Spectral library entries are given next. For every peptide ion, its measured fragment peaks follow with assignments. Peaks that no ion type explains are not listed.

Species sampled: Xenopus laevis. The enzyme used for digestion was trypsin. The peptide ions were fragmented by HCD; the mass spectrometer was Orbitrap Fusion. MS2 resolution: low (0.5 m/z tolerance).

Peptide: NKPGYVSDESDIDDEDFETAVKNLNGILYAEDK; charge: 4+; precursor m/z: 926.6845
1. 136.10 : 275 "imm Y"
2. 147.11 : 273 "y1+"
3. 244.10 : 215 "y2-H2O+"
4. 625.08 : 547 "y5+"
5. 625.99 : 210 "y5+ 13C"
6. 659.34 : 305 "b6+"
7. 738.34 : 429 "y6+"
8. 768.45 : 320 "b14++"
9. 889.59 : 304 "y16++"
10. 1084.72 : 329 "y19++"
11. 1135.65 : 430 "y10+"
12. 1163.79 : 374 "b21++"
13. 1192.25 : 999 "b11+"
14. 1193.33 : 477 "b11+ 13C"
15. 1200.23 : 599 "y21++"
16. 1479.77 : 344 "y26++"
Conf.: 99%

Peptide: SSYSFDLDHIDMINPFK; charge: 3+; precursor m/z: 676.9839
1. 120.19 : 84 "imm F"
2. 129.04 : 286 "y1-H2O+"
3. 136.05 : 999 "imm Y"
4. 147.05 : 380 "y1+"
5. 175.06 : 217 "b2+"
6. 320.06 : 108 "b3-H2O+"
7. 391.21 : 332 "y3+"
8. 392.15 : 76 "y3+ 13C"
9. 505.26 : 84 "y4+"
10. 558.01 : 129 "y9++"
11. 606.34 : 55 "y10-H2O++"
12. 729.47 : 111 "y12++"
13. 749.28 : 55 "y6+"
14. 803.03 : 174 "y13++"
15. 846.60 : 298 "y14++"
16. 847.33 : 148 "y7-NH3+"
17. 864.40 : 123 "y7+"
18. 977.49 : 124 "y8+"
19. 978.48 : 74 "y8+ 13C"
20. 1114.61 : 40 "y9+"
21. 1229.57 : 53 "y10+"
Conf.: 99%

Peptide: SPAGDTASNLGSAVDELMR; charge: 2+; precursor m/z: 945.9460
1. 157.01 : 215 "a2+"
2. 175.11 : 163 "y1+"
3. 185.07 : 253 "b2+"
4. 228.17 : 183 "a3+"
5. 238.07 : 106 "b3-H2O+"
6. 256.09 : 261 "b3+"
7. 306.12 : 74 "y2+"
8. 313.10 : 115 "b4+"
9. 419.26 : 78 "y3+"
10. 428.14 : 225 "b5+"
11. 511.11 : 79 "b6-H2O+"
12. 529.27 : 137 "b6+"
13. 548.24 : 287 "y4+"
14. 572.20 : 194 "a7+"
15. 582.23 : 175 "b7-H2O+"
16. 600.22 : 142 "b7+"
17. 663.30 : 180 "y5+"
18. 664.25 : 60 "y5+ 13C"
19. 687.27 : 94 "b8+"
20. 762.33 : 121 "y6+"
21. 784.27 : 59 "b9-NH3+"
22. 801.36 : 75 "b9+"
23. 833.40 : 214 "y7+"
24. 834.40 : 82 "y7+ 13C"
25. 920.44 : 188 "y8+"
26. 977.41 : 999 "y9+"
27. 978.38 : 387 "y9+ 13C"
28. 1090.50 : 341 "y10+"
29. 1091.48 : 163 "y10+ 13C"
30. 1187.55 : 88 "y11-NH3+"
31. 1188.62 : 65 "y11-NH3+ 13C"
32. 1204.54 : 328 "y11+"
33. 1205.58 : 165 "y11+ 13C"
34. 1274.63 : 79 "y12-NH3+"
35. 1291.61 : 587 "y12+"
36. 1292.57 : 402 "y12+ 13C"
37. 1362.58 : 355 "y13+"
38. 1363.69 : 214 "y13+ 13C"
39. 1463.63 : 202 "y14+"
40. 1464.62 : 140 "y14+ 13C"
41. 1578.65 : 102 "y15+"
42. 1635.81 : 185 "y16+"
43. 1636.80 : 106 "y16+ 13C"
44. 1706.80 : 69 "y17+"
45. 1707.76 : 86 "y17+ 13C"
Conf.: 99%

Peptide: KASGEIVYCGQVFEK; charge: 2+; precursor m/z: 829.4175
1. 129.14 : 999 "y1-H2O+"
2. 147.14 : 330 "y1+"
3. 200.18 : 176 "b2+"
4. 258.12 : 358 "y2-H2O+"
5. 276.11 : 179 "y2+"
6. 326.15 : 116 "b4-H2O+"
7. 423.17 : 555 "y3+"
8. 424.09 : 178 "y3+ 13C"
9. 473.20 : 260 "b5+"
10. 522.25 : 221 "y4+"
11. 558.33 : 137 "a6+"
12. 586.27 : 236 "b6+"
13. 685.39 : 383 "b7+"
14. 765.32 : 698 "y14++"
15. 810.39 : 311 "y7+"
16. 951.44 : 127 "b9+"
17. 973.40 : 399 "y8+"
18. 974.45 : 230 "y8+ 13C"
19. 1072.44 : 492 "y9+"
20. 1073.51 : 305 "y9+ 13C"
21. 1136.48 : 247 "b11+"
22. 1185.60 : 292 "y10+"
23. 1235.63 : 182 "b12+"
24. 1296.60 : 105 "y11-H2O+"
25. 1314.64 : 122 "y11+"
26. 1458.67 : 209 "y13+"
27. 1529.70 : 220 "y14+"
28. 1530.69 : 184 "y14+ 13C"
Conf.: 99%

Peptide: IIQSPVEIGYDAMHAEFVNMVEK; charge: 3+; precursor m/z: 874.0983
1. 129.07 : 255 "y1-H2O+"
2. 136.08 : 262 "imm Y"
3. 199.11 : 910 "a2+"
4. 227.14 : 487 "b2+"
5. 276.18 : 194 "y2+"
6. 355.20 : 280 "b3+"
7. 375.22 : 134 "y3+"
8. 442.28 : 177 "b4+"
9. 602.33 : 194 "y5-H2O+ or y10++"
10. 620.30 : 190 "y5+"
11. 719.34 : 172 "y6+"
12. 727.30 : 284 "y19+++"
13. 870.91 : 571 "y15++"
14. 927.64 : 431 "y16++"
15. 991.71 : 434 "y17++"
16. 1041.64 : 154 "y18++"
17. 1066.41 : 236 "y9+"
18. 1090.06 : 999 "y19++"
19. 1133.74 : 473 "y20++"
20. 1203.63 : 211 "y10+"
21. 1204.63 : 152 "y10+ 13C"
22. 1334.58 : 127 "y11+"
23. 1520.63 : 159 "y13+"
24. 1740.78 : 137 "y15+"
25. 1741.87 : 145 "y15+ 13C"
Conf.: 99%